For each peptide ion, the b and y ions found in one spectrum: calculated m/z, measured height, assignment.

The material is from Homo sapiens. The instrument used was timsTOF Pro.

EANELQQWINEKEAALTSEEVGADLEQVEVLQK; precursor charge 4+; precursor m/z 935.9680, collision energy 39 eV
'244.1656','46' = y4++; '315.1299','68' = b3; '388.2554','100' = y3; '487.3239','50' = y4
'557.2566','45' = b5; '616.3665','24' = y5; '664.8564','95' = y12++; '685.3151','34' = b6
'714.3907','78' = y13++; '715.4349','69' = y6; '813.3737','55' = b7; '842.4023','61' = b14++
'843.4935','60' = y7; '934.4629','66' = b16++; '972.5360','18' = y8; '984.9867','94' = b17++
'999.4531','47' = b8; '1085.6201','48' = y9; '1112.5371','63' = b9; '1157.5453','39' = b20++
'1200.6471','26' = y10; '1207.0795','58' = b21++; '1271.1088','36' = b23++; '1328.6223','44' = b24++
'1328.7056','24' = y12; '1427.7740','31' = y13; '1449.6857','62' = b26++

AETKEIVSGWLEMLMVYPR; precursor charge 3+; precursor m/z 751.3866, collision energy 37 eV
'430.2296','47' = b4; '435.2350','48' = y3; '534.3035','49' = y4; '551.2824','42' = b10++
'607.8244','45' = b11++; '665.3439','100' = y5; '672.3457','64' = b12++; '672.3563','39' = b6
'771.4247','42' = b7; '778.4280','38' = y6; '858.4567','43' = b8; '909.4625','12' = b16++
'909.4685','77' = y7; '915.4782','37' = b9; '1038.5111','52' = y8; '1039.5205','18' = b18++
'1101.5575','12' = b10; '1151.5951','27' = y9; '1343.6842','37' = b12

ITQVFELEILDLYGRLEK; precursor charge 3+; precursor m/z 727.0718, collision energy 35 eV
'343.1976','38' = b3; '497.2718','68' = y8++; '545.3406','38' = y4; '589.3344','45' = b5
'602.3621','48' = y5; '610.3559','87' = y10++; '674.8772','46' = y11++; '718.3770','27' = b6
'731.4192','81' = y12++; '765.4254','38' = y6; '831.4611','55' = b7; '869.4747','69' = y14++
'878.5094','22' = y7; '919.0089','100' = y15++; '960.5037','39' = b8; '983.0382','51' = y16++
'993.5364','47' = y8; '1033.5620','44' = y17++; '1073.5878','32' = b9; '1106.6205','22' = y9
'1219.7045','21' = y10; '1348.7471','15' = y11

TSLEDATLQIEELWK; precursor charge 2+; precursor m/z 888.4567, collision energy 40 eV
'333.1921','96' = y2; '431.2137','73' = b4; '446.2762','43' = y3; '546.2406','40' = b5
'575.3188','82' = y4; '617.2777','98' = b6; '704.3614','60' = y5; '718.3254','27' = b7
'817.4454','60' = y6; '831.4094','19' = b8; '945.5040','84' = y7; '959.4680','30' = b9
'1058.5880','100' = y8; '1072.5521','29' = b10; '1159.6357','32' = y9; '1230.6729','33' = y10
'1345.6998','56' = y11; '1474.7424','34' = y12

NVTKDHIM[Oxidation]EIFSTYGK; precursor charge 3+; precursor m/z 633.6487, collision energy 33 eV
'468.2453','35' = y4; '555.2773','43' = y5; '558.2882','43' = b5; '728.8425','89' = y12++
'792.8900','100' = y13++; '815.4298','43' = y7; '843.4138','48' = y14++; '944.4724','38' = y8

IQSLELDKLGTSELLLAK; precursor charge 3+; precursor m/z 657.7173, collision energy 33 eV
'242.1499','65' = b2; '329.1819','49' = b3; '331.2340','29' = y3; '387.2420','56' = y7++
'444.3181','52' = y4; '586.8661','22' = y11++; '644.3796','45' = y12++; '686.4447','18' = y6
'700.9216','100' = y13++; '765.4429','50' = y14++; '773.4767','50' = y7; '821.9849','33' = y15++
'865.5009','28' = y16++; '929.5302','53' = y17++; '931.5459','42' = y9; '1044.6299','39' = y10
'1287.7518','48' = y12

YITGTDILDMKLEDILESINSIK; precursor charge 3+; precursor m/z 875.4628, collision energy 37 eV
'277.1547','37' = b2; '347.2289','33' = y3; '378.2024','38' = b3; '435.2238','55' = b4
'461.2718','34' = y4; '536.2715','46' = b5; '651.2985','74' = b6; '661.3879','35' = y6
'764.3825','39' = b7; '790.4305','42' = y7; '804.8949','71' = b14++; '816.9475','68' = y14++
'861.4370','42' = b15++; '903.5146','65' = y8; '931.0030','44' = y16++; '987.5450','50' = y17++
'1045.0585','39' = y18++; '1095.5823','53' = y19++; '1123.5339','56' = b10; '1124.0930','100' = y20++
'1131.6256','61' = y10; '1174.6169','91' = y21++; '1231.1589','31' = y22++; '1260.6682','17' = y11